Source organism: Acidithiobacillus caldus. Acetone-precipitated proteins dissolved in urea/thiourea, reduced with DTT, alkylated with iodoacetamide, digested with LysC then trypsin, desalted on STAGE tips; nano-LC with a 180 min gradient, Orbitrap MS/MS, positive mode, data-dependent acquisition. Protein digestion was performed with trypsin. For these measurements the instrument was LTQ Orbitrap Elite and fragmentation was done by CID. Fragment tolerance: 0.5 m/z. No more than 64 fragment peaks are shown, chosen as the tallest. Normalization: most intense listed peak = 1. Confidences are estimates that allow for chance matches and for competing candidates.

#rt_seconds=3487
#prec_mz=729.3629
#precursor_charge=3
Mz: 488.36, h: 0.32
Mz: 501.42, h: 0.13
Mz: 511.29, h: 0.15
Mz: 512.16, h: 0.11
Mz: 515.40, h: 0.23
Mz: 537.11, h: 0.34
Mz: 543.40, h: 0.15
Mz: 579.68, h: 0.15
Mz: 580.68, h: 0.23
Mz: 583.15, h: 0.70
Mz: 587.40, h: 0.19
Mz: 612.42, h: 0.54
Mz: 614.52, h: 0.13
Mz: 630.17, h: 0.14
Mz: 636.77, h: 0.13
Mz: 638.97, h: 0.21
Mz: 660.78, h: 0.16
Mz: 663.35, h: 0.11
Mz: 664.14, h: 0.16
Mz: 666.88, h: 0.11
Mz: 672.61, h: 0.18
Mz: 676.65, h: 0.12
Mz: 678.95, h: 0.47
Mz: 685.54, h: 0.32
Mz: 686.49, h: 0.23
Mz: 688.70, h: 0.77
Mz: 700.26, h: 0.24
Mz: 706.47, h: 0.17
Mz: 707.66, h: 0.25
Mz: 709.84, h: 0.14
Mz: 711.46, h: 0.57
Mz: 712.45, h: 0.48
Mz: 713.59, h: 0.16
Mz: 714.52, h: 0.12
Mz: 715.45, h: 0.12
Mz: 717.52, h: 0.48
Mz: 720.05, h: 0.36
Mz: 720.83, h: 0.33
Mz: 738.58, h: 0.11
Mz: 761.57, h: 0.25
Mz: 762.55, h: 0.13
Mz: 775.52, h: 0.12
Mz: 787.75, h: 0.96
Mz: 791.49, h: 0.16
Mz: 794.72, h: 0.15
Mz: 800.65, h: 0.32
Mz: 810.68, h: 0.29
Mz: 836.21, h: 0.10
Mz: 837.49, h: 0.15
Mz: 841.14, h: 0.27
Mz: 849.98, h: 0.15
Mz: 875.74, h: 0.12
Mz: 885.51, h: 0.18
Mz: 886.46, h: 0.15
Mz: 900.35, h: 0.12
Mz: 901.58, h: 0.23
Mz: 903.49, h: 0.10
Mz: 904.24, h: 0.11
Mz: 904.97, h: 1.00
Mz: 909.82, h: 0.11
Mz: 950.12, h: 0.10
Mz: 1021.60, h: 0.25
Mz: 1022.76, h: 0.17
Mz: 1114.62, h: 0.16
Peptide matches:
- GLPIMAEGESEPAESTVAELR 99%
Formula: C92H152N24O35S; Calculated monoisotopic mass: 2185.0573 Da; Bond coverage: 8 of 20; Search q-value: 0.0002; Protein: DNA-directed RNA polymerase subunit beta' (rpoC, A0A1E7YXM4); Location: 1362-1382; Measured neutral mass: 2185.067 Da
Assigned peaks: y6 (688.70); y10 2+ (537.11); y4 (488.36); b16 2+ (800.65); y5 (587.40); b18 2+ (885.51); b14 2+ (706.47); b11 (1114.62); b17 2+ (849.98); y7 (775.52); y17 2+ (903.49); b19 2+ (950.12)